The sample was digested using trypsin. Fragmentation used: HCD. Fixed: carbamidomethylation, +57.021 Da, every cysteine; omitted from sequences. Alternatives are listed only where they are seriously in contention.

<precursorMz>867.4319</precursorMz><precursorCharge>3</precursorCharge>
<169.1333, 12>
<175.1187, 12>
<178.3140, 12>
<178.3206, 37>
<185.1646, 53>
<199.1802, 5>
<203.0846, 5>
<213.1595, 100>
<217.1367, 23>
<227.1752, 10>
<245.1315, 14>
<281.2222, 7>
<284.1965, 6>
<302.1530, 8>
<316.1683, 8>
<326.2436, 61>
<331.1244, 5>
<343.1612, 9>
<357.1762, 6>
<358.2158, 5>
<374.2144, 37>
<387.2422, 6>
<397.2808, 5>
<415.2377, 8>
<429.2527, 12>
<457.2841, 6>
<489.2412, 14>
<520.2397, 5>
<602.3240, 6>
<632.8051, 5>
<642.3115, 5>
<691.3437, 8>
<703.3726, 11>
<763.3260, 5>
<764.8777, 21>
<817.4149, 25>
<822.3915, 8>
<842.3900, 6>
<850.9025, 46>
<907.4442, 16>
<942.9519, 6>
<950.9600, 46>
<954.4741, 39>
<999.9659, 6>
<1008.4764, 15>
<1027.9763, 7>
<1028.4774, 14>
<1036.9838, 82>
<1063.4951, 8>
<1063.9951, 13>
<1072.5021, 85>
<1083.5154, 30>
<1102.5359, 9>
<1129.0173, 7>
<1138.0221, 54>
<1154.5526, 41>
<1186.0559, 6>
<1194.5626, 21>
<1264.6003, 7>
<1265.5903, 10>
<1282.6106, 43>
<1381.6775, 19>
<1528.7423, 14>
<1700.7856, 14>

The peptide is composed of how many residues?
Peptide length = 24 residues.

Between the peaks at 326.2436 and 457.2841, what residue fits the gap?
Gap: 131.0405 | Match: methionine (M) | Residue mass: 131.0405

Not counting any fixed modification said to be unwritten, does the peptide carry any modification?
Nope.

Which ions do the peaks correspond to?
| m/z | ion |
|---|---|
| 175.1187 | y1 |
| 374.2144 | y3 |
| 489.2412 | y4 |
| 602.3240 | y5 |
| 703.3726 | y6 |
| 817.4149 | y7 |
| 954.4741 | y8 |
| 1083.5154 | y9 |
| 1154.5526 | y10 |
| 1282.6106 | y11 |
| 1381.6775 | y12 |
| 691.3437 | y12^2 |
| 1528.7423 | y13 |
| 764.8777 | y13^2 |
| 822.3915 | y14^2 |
| 1700.7856 | y15 |
| 850.9025 | y15^2 |
| 907.4442 | y16^2 |
| 950.9600 | y17^2 |
| 1008.4764 | y18^2 |
| 1036.9838 | y19^2 |
| 1072.5021 | y20^2 |
| 1138.0221 | y21^2 |
| 1194.5626 | y22^2 |
| 213.1595 | b2 |
| 326.2436 | b3 |
| 457.2841 | b4 |
| 1264.6003 | y11-H2O |
| 1265.5903 | y11-NH3 |
| 632.8051 | y11-H2O^2 |
| 842.3900 | y15-NH3^2 |
| 1027.9763 | y19-H2O^2 |
| 1028.4774 | y19-NH3^2 |
| 1063.4951 | y20-H2O^2 |
| 1063.9951 | y20-NH3^2 |
| 1129.0173 | y21-H2O^2 |
| 1186.0559 | y22-NH3^2 |
| 185.1646 | a2 |
| 199.1802 | internal-LL-CO |
| 203.0846 | internal-MA |
| 217.1367 | internal-LM-CO |
| 227.1752 | internal-LL |
| 245.1315 | internal-LM |
| 316.1683 | internal-LMA |
| 331.1244 | internal-AGDS |
| 358.2158 | internal-LLM |
| 429.2527 | internal-LLMA |

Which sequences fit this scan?
1. VLLMAGDSLGDFVQAEHNTLDAQR (confidence 99%)